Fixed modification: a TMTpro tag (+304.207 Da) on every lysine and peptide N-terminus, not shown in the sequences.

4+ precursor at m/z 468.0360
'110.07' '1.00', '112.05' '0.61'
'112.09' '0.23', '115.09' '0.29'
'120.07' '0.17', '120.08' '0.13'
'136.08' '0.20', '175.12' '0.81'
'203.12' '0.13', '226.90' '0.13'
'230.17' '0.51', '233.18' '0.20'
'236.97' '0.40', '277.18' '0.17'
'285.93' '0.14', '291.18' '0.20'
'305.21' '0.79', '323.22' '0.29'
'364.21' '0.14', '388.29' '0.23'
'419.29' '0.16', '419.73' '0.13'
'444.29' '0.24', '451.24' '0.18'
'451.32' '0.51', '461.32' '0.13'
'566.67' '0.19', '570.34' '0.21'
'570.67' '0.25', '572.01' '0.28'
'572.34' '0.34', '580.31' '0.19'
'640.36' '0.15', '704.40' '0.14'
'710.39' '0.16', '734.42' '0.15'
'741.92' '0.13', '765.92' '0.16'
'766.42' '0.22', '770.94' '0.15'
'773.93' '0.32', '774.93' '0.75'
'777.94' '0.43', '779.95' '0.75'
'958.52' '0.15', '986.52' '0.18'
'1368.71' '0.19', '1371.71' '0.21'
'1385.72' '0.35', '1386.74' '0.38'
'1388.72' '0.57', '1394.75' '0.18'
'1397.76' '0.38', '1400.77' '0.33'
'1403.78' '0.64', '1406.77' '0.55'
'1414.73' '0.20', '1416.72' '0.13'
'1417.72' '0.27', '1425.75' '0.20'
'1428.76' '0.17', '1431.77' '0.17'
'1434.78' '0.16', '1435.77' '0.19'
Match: RHEQMKK, 90%
PTMs: only the fixed ones; Elemental formula: C63[13C]21H144N18[15N]6O20S; Precursor mass error: -4.7 ppm; Share of listed intensity explained: 19%; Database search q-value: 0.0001; Protein match: Septin-7 (SEPTIN7, Q16181); Position in protein: 382-388; Measured neutral mass: 1868.115 Da
Peaks accounted for: 110.07 -> immonium H, 112.09 -> immonium R-NH3, 291.18 -> b2-NH3^2, 305.21 -> intact tag, 364.21 -> b3^2, 419.73 -> b4-NH3^2, 451.32 -> y1, 461.32 -> b1, 710.39 -> b3-NH3, 958.52 -> a5, 986.52 -> b5

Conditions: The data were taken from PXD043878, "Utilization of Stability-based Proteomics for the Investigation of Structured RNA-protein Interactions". organism=Homo sapiens. Sample details: strain: LNCaP; material: nuclear lysate. The enzyme used for digestion was trypsin. MS/MS on Orbitrap Exploris 480, fragmentation by HCD.